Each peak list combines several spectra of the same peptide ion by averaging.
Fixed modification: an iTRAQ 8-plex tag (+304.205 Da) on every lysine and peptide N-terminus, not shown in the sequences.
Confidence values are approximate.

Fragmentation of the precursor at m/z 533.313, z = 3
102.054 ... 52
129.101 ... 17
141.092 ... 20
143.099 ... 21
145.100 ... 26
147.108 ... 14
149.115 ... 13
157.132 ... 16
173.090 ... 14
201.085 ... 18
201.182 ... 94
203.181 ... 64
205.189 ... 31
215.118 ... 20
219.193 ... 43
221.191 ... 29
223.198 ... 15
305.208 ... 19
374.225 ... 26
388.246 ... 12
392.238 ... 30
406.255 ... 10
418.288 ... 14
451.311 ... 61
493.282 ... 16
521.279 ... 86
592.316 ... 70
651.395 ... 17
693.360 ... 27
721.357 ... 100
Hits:
  SEAELLAEK (0.99)
Mods: only the fixed ones; Chemical formula: C56[13C]14H120N16[15N]2O23; Calculated monoisotopic mass: 1596.9184 Da; Intensity explained: 54%; Bond coverage: 6 of 8; Protein: Malate dehydrogenase [NADP], chloroplastic (At5g58330, Q8H1E2); Residues: 408-416; Organism: Arabidopsis thaliana; Residues whose order the peaks leave open: A7-E8
Interpreted peaks: 102.05 -> immonium E | 173.09 -> internal EA-CO | 201.09 -> internal EA | 305.21 -> tag ion | 374.23 -> y(4)-NH3++ | 392.24 -> b(1) | 451.31 -> y(1) | 493.28 -> a(2) | 521.28 -> b(2) | 592.32 -> b(3) | 651.40 -> y(3) | 693.36 -> a(4) | 721.36 -> b(4)

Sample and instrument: Sample species: Arabidopsis thaliana. Ions fragmented via HCD.